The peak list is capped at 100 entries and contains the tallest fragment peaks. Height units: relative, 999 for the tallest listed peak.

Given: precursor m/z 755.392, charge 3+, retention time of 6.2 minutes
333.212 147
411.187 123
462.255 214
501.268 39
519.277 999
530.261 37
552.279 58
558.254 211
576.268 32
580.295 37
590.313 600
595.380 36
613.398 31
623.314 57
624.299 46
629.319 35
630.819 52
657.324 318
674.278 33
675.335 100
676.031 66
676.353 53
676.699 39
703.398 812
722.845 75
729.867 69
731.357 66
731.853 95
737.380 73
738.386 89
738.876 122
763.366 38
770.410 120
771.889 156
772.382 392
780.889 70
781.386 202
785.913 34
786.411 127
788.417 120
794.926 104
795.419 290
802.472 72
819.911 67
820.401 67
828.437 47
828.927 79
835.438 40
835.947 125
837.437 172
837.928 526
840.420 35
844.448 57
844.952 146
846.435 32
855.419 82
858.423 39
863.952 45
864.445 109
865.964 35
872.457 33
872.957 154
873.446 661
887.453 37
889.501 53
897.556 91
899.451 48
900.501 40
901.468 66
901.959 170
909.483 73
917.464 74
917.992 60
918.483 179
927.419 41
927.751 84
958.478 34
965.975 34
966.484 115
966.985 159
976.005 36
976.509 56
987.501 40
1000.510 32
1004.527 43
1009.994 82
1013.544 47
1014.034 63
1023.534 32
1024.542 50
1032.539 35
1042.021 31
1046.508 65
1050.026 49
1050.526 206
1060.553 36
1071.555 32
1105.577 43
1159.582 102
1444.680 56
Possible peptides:
1. EALDFVIEEITN(deam)SVLAGESVK - secure, 99%
Molecular formula: C100H162N22O37
Matched intensity: 51%
Bond coverage: 17 of 20
Measured neutral mass: 2263.154 Da
Matched peaks: 333.212 -> y3, 462.255 -> y4, 519.277 -> y5, 590.313 -> y6, 703.398 -> y7, 802.472 -> y8, 889.501 -> y9, 1004.527 -> y10, 1105.577 -> y11, 738.876 -> y14^2+, 795.419 -> y15^2+, 844.952 -> y16^2+, 918.483 -> y17^2+, 976.005 -> y18^2+, 1032.539 -> y19^2+, 576.268 -> b5, 675.335 -> b6, 788.417 -> b7, 917.464 -> b8, 1046.508 -> b9, 1159.582 -> b10, 501.268 -> y5-H2O, 987.501 -> y10-NH3, 729.867 -> y14-H2O^2+, 786.411 -> y15-H2O^2+, 835.947 -> y16-H2O^2+, 909.483 -> y17-H2O^2+, 966.985 -> y18-H2O^2+, 1023.534 -> y19-H2O^2+, 411.187 -> b4-H2O, 558.254 -> b5-H2O, 657.324 -> b6-H2O, 770.410 -> b7-H2O, 899.451 -> b8-H2O, 1444.680 -> b13-H2O, 976.509 -> y18^2+ M+1

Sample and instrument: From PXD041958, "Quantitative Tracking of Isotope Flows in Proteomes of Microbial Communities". Sample conditions: organism: acid mine drainage microbial community; material: biofilm; time: time point 0; setting: laboratory bioreactor, 40 °C, aerobic. Proteins were subjected to digestion with trypsin. The measurements used LTQ Orbitrap Velos as the mass spectrometer and CID for fragmentation.